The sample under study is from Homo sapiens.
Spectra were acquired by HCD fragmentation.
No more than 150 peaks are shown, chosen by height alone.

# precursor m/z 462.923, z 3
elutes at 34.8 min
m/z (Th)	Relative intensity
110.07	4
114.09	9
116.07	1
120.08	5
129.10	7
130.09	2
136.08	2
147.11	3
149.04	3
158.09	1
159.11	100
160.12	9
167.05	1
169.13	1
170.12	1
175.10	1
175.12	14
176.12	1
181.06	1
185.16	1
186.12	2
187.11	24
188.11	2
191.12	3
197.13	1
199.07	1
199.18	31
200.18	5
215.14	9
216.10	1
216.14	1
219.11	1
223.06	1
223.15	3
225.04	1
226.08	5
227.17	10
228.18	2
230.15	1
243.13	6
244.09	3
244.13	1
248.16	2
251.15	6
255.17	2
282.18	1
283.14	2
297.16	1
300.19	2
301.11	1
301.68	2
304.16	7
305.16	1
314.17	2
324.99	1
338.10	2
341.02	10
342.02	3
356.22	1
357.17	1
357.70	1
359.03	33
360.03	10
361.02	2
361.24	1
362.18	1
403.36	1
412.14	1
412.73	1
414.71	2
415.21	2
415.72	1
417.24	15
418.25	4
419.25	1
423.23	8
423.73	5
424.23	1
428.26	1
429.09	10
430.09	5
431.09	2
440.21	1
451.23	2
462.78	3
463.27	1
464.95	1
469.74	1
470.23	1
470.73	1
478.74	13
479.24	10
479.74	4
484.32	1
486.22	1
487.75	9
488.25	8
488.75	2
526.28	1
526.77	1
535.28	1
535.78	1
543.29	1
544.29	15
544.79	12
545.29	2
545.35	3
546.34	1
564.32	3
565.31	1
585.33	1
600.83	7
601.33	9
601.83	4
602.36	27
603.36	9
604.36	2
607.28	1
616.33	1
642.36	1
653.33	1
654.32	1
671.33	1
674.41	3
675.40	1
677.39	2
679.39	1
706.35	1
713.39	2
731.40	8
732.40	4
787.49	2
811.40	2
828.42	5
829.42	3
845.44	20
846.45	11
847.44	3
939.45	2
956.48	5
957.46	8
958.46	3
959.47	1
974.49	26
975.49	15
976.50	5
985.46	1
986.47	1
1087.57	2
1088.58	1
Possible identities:
1) SVIIENEGKLER 99%
Modifications: none
Molecular formula: C59H103N17O21
Cleavages seen: 9 of 11
From protein: ADP-ribosylation factor-like protein 13B (ARL13B, Q3SXY8)
Taxon: Homo sapiens
Observed mass: 1385.747 Da
Explained peaks: 158.09 y1-NH3, 159.11 a2, 160.12 a2 iso1, 175.12 y1, 176.12 y1 iso1, 186.12 int(GK), 187.11 b2, 188.11 b2 iso1, 199.18 int(II-CO), 200.18 int(II-CO) iso1, 215.14 int(IE-CO), 216.10 int(EN-CO), 216.14 int(IE-CO) iso1, 226.08 int(EN-H2O), 227.17 int(II), 228.18 int(II) iso1, 243.13 int(IE), 244.09 int(EN), 244.13 int(IE) iso1, 282.18 b3-H2O, 300.19 b3, 301.11 int(NEG), 301.68 y5^2, 304.16 y2, 305.16 y2 iso1, 356.22 int(IIE), 414.71 y7-NH3^2, 417.24 y3, 418.25 y3 iso1, 419.25 y3 iso2, 423.23 y7^2, 423.73 y7^2 iso1, 424.23 y7^2 iso2, 478.74 y8-H2O^2, 479.24 y8-H2O^2 iso1, 479.74 y8-H2O^2 iso2, 486.22 int(IENE), 487.75 y8^2, 488.25 y8^2 iso1, 488.75 y8^2 iso2, 535.28 y9-H2O^2, 535.78 y9-NH3^2, 544.29 y9^2, 544.79 y9^2 iso1, 585.33 y5-NH3, 600.83 y10^2, 601.33 y10^2 iso1, 601.83 y10^2 iso2, 602.36 y5, 603.36 y5 iso1, 604.36 y5 iso2, 713.39 y6-H2O, 731.40 y6, 732.40 y6 iso1, 828.42 y7-NH3, 829.42 y7-NH3 iso1, 845.44 y7, 846.45 y7 iso1, 956.48 y8-H2O, 957.46 y8-NH3, 958.46 y8-NH3 iso1, 974.49 y8, 975.49 y8 iso1, 976.50 y8 iso2, 1087.57 y9, 1088.58 y9 iso1